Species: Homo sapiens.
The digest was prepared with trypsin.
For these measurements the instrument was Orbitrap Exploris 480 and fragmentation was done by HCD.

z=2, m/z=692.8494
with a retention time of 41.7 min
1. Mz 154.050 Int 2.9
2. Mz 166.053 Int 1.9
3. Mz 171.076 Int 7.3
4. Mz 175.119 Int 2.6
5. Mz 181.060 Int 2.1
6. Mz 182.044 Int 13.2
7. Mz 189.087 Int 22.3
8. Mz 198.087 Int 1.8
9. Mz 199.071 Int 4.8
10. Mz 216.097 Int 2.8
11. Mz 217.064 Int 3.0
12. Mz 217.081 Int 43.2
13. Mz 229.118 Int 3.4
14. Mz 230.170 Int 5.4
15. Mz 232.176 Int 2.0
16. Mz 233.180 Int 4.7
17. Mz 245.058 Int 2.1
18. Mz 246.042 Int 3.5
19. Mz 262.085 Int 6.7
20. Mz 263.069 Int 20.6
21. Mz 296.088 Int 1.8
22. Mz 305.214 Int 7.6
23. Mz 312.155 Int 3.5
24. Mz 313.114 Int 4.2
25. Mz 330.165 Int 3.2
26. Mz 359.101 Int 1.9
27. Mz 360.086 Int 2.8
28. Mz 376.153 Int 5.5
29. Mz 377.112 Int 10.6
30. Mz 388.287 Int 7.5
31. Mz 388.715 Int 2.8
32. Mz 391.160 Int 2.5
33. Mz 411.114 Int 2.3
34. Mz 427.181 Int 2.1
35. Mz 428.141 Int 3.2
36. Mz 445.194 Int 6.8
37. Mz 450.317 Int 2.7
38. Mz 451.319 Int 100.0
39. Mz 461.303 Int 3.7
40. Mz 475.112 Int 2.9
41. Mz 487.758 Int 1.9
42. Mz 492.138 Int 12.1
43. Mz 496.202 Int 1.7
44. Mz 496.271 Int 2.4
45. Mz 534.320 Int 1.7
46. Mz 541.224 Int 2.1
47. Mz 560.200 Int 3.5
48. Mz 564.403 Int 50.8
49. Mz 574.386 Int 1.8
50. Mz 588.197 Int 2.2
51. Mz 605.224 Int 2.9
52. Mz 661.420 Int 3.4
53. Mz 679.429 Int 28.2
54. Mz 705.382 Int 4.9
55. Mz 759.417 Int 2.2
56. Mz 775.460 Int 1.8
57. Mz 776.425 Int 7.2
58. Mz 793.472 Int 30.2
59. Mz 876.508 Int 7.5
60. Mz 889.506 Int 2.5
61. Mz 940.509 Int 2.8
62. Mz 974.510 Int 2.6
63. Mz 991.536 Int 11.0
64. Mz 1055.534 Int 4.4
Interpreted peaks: {"y1": 451.319, "y2": 564.403, "y3": 679.429, "y4": 793.472, "y5": 940.509, "y6": 1055.534, "b2": 217.081, "b3": 330.165, "b4": 445.194, "y3-H2O": 661.420, "y4-H2O": 775.460, "y5-CH4SO": 876.508, "y6-CH4SO": 991.536, "b2-H2O": 199.071, "b3-H2O": 312.155, "b4-H2O": 427.181, "a2": 189.087, "internal ID": 229.118, "internal M[Oxidation]N": 262.085, "internal DM[Oxidation]": 263.069, "internal IDM[Oxidation]": 376.153, "internal DM[Oxidation]N": 377.112, "internal DM[Oxidation]ND": 492.138, "cleaved tag": 305.214}
First choice: SEIDM[Oxidation]NDIK[TMTpro] - secure
Formula: C51[13C]7H98N12[15N]2O22S; Explained intensity: 75%; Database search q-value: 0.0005; Protein: Annexin A1 (ANXA1, P04083); Position in protein: 304-312; Neutral mass: 1383.684 Da